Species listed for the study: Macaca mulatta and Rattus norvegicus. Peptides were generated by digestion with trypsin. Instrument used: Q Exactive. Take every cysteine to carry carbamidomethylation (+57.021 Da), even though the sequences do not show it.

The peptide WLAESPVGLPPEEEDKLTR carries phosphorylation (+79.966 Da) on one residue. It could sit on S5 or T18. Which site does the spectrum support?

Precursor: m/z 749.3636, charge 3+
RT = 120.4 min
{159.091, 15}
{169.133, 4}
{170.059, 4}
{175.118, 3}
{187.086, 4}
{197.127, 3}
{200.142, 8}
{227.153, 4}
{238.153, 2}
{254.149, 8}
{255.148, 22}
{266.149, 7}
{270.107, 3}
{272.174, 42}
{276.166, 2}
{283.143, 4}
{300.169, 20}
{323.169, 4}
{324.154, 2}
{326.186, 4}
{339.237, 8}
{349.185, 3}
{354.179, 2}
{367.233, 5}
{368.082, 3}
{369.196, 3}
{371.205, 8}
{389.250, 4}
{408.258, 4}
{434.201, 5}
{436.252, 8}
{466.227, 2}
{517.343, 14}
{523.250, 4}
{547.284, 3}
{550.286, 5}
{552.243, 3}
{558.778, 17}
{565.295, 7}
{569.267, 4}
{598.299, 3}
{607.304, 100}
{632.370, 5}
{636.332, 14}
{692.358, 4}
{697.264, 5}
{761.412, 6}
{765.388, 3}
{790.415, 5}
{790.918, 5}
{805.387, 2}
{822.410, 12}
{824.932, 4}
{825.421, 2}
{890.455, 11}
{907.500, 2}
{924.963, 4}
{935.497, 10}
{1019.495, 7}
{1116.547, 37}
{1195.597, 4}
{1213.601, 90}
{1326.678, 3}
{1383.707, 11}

ion(s): y10++ at 607.304, y9 at 1116.547 and y10 at 1213.601 | fits: S5 | does not fit: T18. The site is S5, and the peptide is written WLAES(ph)PVGLPPEEEDKLTR.

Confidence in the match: 99%
Fragment ions:
159.091: immonium W
169.133: PV-CO internal
175.118: y1
197.127: PV internal
254.149: PVG internal
272.174: a2
276.166: y2
300.169: b2
324.154: PPE internal
367.233: PVGL internal
368.082: AES(ph) internal
371.205: b3
389.250: y3
517.343: y4
558.778: y9++
569.267: b5-H3PO4
598.299: y10-H2O++
607.304: y10++
632.370: y5
692.358: y12++
697.264: PPEEED internal
761.412: y6
765.388: b7-H3PO4
790.415: y14++
790.918: y14++ iso1
822.410: b8-H3PO4
824.932: y15-H3PO4++
890.455: y7
924.963: y17-H3PO4++
935.497: b9-H3PO4
1019.495: y8
1116.547: y9
1195.597: y10-H2O
1213.601: y10
1326.678: y11
1383.707: y12